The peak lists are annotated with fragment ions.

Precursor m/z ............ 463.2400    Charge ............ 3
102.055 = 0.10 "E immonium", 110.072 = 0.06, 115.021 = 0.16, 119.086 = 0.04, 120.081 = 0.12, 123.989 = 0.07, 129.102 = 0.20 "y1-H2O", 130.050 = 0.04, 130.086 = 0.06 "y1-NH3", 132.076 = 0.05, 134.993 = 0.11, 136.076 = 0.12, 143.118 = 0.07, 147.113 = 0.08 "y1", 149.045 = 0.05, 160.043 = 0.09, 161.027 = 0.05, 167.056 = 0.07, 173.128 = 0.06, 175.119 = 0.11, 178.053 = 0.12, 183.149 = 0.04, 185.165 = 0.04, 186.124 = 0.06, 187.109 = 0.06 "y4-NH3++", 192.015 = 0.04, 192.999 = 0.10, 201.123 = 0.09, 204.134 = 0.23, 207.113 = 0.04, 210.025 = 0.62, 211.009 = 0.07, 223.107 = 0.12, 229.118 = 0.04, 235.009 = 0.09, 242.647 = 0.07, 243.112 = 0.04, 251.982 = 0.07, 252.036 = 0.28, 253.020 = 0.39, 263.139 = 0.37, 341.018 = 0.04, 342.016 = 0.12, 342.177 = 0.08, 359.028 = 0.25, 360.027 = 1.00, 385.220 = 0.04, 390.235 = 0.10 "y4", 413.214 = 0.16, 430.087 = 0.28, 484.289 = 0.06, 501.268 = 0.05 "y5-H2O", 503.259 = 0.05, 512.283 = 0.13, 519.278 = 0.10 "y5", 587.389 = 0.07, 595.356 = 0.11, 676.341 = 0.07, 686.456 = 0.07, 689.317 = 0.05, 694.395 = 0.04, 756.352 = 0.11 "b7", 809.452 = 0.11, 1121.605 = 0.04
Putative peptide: TPMITPDLESGVK
Estimated probability: 0.75
Alternatives: TPMITPDLESVGK, 0.10
These differ by one swap of neighbours.
Observed mass: 1386.698 Da

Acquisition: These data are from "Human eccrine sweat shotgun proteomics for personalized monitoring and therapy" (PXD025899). Species sampled: Homo sapiens. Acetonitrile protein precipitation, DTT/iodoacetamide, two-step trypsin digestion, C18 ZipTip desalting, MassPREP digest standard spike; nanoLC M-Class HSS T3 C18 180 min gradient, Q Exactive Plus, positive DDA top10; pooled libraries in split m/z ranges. Sample conditions: material: eccrine sweat; clinical group: healthy. Digestion of the proteins employed trypsin. Mass spectrometer used: Q Exactive Plus. Fragments with a clear isotope pattern were recalculated as singly charged ions.